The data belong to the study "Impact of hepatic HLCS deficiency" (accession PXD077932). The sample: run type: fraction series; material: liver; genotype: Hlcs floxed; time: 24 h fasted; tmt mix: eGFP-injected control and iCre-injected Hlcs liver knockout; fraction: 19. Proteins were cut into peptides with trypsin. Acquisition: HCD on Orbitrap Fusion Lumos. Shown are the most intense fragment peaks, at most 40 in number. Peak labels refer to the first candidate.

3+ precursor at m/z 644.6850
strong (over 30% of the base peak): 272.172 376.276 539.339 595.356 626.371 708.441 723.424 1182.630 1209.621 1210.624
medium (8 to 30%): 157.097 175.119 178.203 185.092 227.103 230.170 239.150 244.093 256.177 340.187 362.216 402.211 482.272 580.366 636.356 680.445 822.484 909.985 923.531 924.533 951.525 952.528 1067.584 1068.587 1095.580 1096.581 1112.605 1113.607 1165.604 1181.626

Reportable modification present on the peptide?
Yes. Modification(s): a TMT 6/10/11-plex tag on K15.

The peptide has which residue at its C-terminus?
Lysine, i.e. K.

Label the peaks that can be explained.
[(157.097, "internal-PS-CO"), (185.092, "internal-PS"), (227.103, "internal-PE"), (230.170, "cleaved tag"), (239.150, "b2-NH3"), (244.093, "internal-NE"), (256.177, "b2"), (340.187, "internal-PEI"), (362.216, "y4(2+)"), (376.276, "y1"), (482.272, "b4"), (539.339, "y2"), (595.356, "b5"), (626.371, "y3"), (680.445, "a6"), (708.441, "b6"), (723.424, "y4"), (822.484, "b7"), (923.531, "a8"), (924.533, "a8 iso1"), (951.525, "b8"), (952.528, "b8 iso1"), (1067.584, "a10"), (1095.580, "b10"), (1181.626, "a11"), (1209.621, "b11")]

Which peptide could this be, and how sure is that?
VRPEIINESGNPSYK(tmt)
Assignment confidence: firm, 99%
Not ruled out: none found

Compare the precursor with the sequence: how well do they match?
Referenced to the computed m/z of 644.6845, the error is +0.8 ppm.

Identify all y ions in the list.
y1, y2, y3 and y4.